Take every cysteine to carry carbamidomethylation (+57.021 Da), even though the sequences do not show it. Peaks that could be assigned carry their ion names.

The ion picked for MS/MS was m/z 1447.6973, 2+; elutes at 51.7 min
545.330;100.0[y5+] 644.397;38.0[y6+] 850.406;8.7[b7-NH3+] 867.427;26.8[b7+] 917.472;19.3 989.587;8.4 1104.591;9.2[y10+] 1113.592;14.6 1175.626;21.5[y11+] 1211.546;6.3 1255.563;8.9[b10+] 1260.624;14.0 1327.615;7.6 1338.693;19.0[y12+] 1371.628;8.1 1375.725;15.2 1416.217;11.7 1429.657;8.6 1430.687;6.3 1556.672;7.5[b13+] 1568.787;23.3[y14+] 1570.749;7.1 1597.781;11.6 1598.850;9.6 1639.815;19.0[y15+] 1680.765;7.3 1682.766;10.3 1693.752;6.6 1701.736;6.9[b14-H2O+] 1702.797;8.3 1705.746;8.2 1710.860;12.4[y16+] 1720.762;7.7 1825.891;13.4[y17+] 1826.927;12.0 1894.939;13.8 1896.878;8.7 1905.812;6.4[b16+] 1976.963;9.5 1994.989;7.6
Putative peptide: YEIYVQAW[+15.9949]DAAETYADM[+15.9949]VVVPVTTK
P(correct): 0.40
Alternative assignments: n/a
Measured neutral mass: 2893.380 Da

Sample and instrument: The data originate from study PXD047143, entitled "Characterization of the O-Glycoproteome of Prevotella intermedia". The biological source of the sample is Prevotella intermedia ATCC 25611 = DSM 20706. Conditions of this sample: strain: ATCC 25611. Protease used: trypsin. Instrument of acquisition: Orbitrap Fusion Lumos.